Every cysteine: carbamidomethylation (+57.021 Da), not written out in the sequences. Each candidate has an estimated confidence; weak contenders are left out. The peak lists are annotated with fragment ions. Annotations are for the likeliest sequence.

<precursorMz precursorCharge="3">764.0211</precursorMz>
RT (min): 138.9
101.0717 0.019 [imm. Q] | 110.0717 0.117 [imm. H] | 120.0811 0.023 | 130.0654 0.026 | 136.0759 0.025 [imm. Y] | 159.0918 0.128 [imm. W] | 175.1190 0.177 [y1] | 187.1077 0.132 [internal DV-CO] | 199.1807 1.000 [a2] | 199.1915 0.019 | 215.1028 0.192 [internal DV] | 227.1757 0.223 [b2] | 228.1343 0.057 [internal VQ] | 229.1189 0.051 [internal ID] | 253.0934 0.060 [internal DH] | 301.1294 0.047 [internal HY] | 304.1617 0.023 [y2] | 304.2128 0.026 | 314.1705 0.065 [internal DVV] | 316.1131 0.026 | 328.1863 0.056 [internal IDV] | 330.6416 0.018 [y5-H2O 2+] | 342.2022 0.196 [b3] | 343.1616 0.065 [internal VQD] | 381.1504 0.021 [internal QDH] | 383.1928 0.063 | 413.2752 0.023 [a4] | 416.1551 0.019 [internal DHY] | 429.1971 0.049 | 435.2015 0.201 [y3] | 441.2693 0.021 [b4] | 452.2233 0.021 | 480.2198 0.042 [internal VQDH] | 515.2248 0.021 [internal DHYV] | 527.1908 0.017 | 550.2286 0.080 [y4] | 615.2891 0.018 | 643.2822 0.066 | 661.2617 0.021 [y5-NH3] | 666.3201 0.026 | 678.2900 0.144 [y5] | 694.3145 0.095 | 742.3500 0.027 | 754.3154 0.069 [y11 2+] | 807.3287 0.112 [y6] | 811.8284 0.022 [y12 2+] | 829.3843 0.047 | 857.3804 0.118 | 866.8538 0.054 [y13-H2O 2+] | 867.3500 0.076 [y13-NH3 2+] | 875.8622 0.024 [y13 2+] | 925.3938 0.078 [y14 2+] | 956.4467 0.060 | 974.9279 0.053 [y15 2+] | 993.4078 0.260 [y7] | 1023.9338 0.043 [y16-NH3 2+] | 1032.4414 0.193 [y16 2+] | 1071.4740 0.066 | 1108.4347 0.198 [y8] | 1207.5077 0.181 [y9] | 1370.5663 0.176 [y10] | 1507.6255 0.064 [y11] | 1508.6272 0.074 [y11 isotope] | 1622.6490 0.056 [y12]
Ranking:
#1 IIDVVQDHYVDWEQDMER 0.99
Mods: none
Elemental formula: C100H148N26O34S
Calculated monoisotopic mass: 2289.0372 Da
Precursor mass error: +1.9 ppm
Neutral mass: 2289.041 Da

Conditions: Sample: Homo sapiens. The sample: material: brain microvessels; extract: tryptic peptides (FASP). Protease for the digest: trypsin. Mass spectrometer Q Exactive HF, fragmentation HCD.